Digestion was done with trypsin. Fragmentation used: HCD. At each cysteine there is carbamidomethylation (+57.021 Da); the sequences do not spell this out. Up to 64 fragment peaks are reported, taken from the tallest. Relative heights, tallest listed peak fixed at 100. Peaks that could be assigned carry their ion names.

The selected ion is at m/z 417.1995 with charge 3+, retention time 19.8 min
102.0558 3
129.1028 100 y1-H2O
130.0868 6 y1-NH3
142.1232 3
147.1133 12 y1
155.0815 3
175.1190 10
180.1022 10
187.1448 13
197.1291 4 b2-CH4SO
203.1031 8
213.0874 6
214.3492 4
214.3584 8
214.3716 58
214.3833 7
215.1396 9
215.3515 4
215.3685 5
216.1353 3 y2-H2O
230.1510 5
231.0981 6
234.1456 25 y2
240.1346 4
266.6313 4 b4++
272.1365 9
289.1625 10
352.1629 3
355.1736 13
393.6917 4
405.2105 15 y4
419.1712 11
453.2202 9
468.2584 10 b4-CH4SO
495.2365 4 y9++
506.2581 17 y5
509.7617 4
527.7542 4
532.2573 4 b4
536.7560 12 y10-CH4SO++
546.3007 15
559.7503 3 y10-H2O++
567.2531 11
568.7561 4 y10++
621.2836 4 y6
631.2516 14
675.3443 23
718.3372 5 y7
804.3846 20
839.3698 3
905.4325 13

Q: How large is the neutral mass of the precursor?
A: 1248.577 Da, which is the difference m/z − 1.00728 multiplied by 3.

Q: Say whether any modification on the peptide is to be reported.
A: Yes, this peptide has oxidation on M2.

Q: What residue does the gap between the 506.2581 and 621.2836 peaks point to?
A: The interval measures 115.0255 and matches aspartate (D), residue mass 115.0269.

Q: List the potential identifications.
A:
#1 IM[+15.9949]RDPDTGNSK 0.99

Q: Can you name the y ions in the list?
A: y1, y2, y4, y5, y6, y7, y9 and y10.

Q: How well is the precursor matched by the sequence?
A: Compared with the calculated m/z (417.1996), the error amounts to -0.1 ppm.

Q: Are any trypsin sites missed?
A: No cut occurred after R3, so the count is 1.